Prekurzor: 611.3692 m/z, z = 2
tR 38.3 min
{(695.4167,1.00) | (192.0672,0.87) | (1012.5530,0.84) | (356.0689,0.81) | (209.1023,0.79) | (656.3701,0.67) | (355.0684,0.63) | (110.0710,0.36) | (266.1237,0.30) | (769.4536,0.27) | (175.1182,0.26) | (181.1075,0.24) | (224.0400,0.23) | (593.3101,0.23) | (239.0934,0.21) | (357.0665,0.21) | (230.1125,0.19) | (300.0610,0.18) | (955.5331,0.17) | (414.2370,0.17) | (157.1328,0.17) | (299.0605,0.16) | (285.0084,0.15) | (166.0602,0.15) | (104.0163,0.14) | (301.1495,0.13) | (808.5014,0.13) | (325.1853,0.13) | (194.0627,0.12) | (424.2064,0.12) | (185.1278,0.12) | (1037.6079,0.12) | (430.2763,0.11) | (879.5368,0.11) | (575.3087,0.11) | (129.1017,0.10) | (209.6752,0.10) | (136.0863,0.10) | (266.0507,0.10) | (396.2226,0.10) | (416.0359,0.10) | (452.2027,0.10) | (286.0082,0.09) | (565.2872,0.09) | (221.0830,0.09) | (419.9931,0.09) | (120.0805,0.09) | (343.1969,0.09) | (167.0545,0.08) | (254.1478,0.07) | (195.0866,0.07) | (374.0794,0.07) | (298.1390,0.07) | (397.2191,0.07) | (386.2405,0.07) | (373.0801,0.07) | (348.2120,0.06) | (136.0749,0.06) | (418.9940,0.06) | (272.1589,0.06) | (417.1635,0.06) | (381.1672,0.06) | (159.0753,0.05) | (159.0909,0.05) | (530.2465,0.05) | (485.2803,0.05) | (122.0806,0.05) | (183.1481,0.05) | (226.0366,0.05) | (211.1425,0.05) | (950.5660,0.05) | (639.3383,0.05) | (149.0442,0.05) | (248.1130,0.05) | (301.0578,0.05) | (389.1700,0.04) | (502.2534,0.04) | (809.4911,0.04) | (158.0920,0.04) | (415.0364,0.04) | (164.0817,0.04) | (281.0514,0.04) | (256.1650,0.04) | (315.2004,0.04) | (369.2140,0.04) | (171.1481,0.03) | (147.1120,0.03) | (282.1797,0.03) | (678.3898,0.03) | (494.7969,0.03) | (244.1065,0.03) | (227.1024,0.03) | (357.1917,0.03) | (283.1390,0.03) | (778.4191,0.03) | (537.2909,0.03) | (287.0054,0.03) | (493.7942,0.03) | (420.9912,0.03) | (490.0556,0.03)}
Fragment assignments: 175.1182 is y1, 485.2803 is y5, 695.4167 is y7, 348.2120 is y7^2+, 879.5368 is y9, 950.5660 is y10, 1037.6079 is y11, 185.1278 is b2, 272.1589 is b3, 343.1969 is b4, 414.2370 is b5, 158.0920 is y1-NH3, 397.2191 is y4-NH3, 678.3898 is y7-NH3, 254.1478 is b3-H2O, 325.1853 is b4-H2O, 396.2226 is b5-H2O, 157.1328 is a2, 315.2004 is a4, 386.2405 is a5
Proposed peptide: AISAALPLAPAAR
Match confidence: confident
Competing matches: none
Chemical formula: C55H96N16O15
Calculated monoisotopic mass: 1220.7241 Da
Error: -0.2 ppm
Neutral mass: 1220.724 Da
Another precursor seems to contribute: AHGWLPEALAR, charge 2, m/z 610.83; its peaks: 209.1023 is b2, 266.1237 is b3, 430.2763 is y4, 452.2027 is b4, 565.2872 is b5, 656.3701 is y6, 769.4536 is y7, 955.5331 is y8, 1012.5530 is y9

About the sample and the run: Proteins were digested with trypsin. The data come from Q Exactive HF.